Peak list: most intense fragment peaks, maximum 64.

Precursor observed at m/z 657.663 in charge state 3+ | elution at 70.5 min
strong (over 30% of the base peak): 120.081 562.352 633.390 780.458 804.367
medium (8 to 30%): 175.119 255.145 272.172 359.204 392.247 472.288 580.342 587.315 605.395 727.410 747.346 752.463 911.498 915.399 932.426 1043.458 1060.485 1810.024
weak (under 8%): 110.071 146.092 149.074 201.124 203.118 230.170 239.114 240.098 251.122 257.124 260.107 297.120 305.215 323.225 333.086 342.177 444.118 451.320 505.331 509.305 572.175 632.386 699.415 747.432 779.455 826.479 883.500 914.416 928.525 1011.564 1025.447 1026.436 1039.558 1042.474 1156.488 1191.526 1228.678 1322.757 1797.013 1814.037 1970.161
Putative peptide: [TMTpro]-SLGAFMQQGC[Carbamidomethyl]DISPR
How sure: confident
Mods: a TMTpro tag on the N-terminus and carbamidomethylation on C10 | Formula: C77[13C]7H136N22[15N]2O26S2 | Share of listed intensity explained: 83% | Measured neutral mass: 1969.967 Da | Peptide ends: one end was not made by the enzyme
Ions assigned: 175.12 y1, 272.17 y2, 359.20 y3, 472.29 y4, 587.32 y5, 747.35 y6, 804.37 y7, 932.43 y8, 1060.49 y9, 1191.53 y10, 392.25 b1, 505.33 b2, 562.35 b3, 633.39 b4, 780.46 b5, 911.50 b6, 1039.56 b7, 255.15 y2-NH3, 342.18 y3-NH3, 914.42 y8-H2O, 915.40 y8-NH3, 1042.47 y9-H2O, 1043.46 y9-NH3, 605.40 a4, 752.46 a5, 883.50 a6, 1011.56 a7, 201.12 int. IS, 257.12 int. QQ, 260.11 int. MQ, 333.09 int. GC[Carbamidomethyl]D, 120.08 immonium F, 305.22 intact tag

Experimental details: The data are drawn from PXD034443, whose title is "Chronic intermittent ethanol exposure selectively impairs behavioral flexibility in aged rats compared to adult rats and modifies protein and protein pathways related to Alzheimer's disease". The sample comes from Rattus norvegicus. Experimental condition: material: hippocampus; time: aged (70 weeks old at start); tmt mix: ethanol gavage and water gavage rats; fraction: 9. Proteins were cut into peptides with trypsin. Spectra from Q Exactive HF.